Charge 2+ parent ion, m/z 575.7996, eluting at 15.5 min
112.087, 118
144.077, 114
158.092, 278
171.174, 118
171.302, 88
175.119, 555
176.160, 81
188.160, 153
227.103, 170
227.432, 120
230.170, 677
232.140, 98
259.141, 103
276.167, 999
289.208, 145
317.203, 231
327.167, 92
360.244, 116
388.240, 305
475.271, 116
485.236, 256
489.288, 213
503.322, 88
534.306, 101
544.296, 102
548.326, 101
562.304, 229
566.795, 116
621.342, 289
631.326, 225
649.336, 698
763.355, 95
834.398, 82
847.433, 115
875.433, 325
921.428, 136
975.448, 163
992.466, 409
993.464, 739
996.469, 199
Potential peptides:
1) [+229.1629]-SASSSPETR (confidence 99%)
Mods: a TMT 6/10/11-plex tag on the N-terminus
Calculated mass: 1149.5829 Da
Precursor mass error: +1.5 ppm
Explained intensity: 69%
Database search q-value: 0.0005
Source protein: Serine/arginine repetitive matrix protein 2 (SRRM2, Q9UQ35)
Position in protein: 1709-1717
Protein's organism: Homo sapiens
Precursor neutral mass: 1149.585 Da
Marked peaks:
* 112.087 = imm R-NH3
* 158.092 = y1-NH3
* 175.119 = y1
* 227.103 = internal-PE
* 230.170 = tag ion
* 259.141 = y2-NH3
* 276.167 = y2
* 289.208 = a1
* 317.203 = b1
* 360.244 = a2
* 388.240 = b2
* 475.271 = b3
* 485.236 = y4-NH3
* 534.306 = a4
* 544.296 = b4-H2O
* 562.304 = b4
* 566.795 = parent-H2O++
* 621.342 = a5
* 631.326 = b5-H2O
* 649.336 = b5
* 763.355 = y7
* 834.398 = y8
* 847.433 = a7
* 875.433 = b7

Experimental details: Sample: Homo sapiens. Sample details: strain: HUDEP2; material: cells; mixed conditions: wild type and HBB knockout. Enzyme: trypsin. Recorded with HCD fragmentation (instrument: LTQ Orbitrap).